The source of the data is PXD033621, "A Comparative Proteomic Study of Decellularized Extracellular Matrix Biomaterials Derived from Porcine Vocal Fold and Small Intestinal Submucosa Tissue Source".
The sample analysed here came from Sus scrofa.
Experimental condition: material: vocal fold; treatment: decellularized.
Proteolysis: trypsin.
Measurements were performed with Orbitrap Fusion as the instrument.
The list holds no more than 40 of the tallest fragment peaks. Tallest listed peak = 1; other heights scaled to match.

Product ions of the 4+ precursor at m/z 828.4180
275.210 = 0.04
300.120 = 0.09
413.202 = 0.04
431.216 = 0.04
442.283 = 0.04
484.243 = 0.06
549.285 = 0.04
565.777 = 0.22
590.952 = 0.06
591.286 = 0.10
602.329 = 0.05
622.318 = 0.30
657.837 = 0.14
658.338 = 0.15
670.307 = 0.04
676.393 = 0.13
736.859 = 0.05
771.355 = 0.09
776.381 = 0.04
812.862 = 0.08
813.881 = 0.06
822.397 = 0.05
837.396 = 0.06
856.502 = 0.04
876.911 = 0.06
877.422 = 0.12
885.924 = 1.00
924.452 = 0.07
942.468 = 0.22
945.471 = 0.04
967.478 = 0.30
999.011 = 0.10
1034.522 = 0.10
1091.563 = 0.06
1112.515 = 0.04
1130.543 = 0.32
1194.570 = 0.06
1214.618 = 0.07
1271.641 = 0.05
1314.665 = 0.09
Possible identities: not identified
Neutral mass: 3309.643 Da